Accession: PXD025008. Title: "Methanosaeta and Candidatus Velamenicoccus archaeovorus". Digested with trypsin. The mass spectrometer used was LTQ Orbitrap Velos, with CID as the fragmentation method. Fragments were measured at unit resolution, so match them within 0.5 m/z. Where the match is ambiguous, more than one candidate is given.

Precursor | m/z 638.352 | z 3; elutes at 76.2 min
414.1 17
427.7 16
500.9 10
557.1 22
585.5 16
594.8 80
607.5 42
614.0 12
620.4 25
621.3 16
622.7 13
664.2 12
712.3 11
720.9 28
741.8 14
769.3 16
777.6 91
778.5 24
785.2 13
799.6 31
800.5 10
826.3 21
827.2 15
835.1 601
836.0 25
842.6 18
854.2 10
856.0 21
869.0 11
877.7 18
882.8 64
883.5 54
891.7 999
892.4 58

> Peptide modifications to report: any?
No, there is none to report.

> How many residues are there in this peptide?
18 residues.

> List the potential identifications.
1. GKDAALNAIEMVNLLDII (confidence 0.99)

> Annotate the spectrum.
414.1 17 n/a
427.7 16 n/a
500.9 10 n/a
557.1 22 n/a
585.5 16 n/a
594.8 80 n/a
607.5 42 b12^2+
614.0 12 n/a
620.4 25 n/a
621.3 16 n/a
622.7 13 n/a
664.2 12 n/a
712.3 11 n/a
720.9 28 b14^2+
741.8 14 n/a
769.3 16 n/a
777.6 91 b15^2+
778.5 24 n/a
785.2 13 n/a
799.6 31 y7
800.5 10 y7 iso1
826.3 21 n/a
827.2 15 n/a
835.1 601 b16^2+
836.0 25 n/a
842.6 18 n/a
854.2 10 n/a
856.0 21 n/a
869.0 11 n/a
877.7 18 n/a
882.8 64 n/a
883.5 54 n/a
891.7 999 b17^2+
892.4 58 n/a

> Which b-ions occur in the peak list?
b12, b14, b15, b16 and b17.

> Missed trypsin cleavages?
Missed cleavages: 1; C-terminal to K2.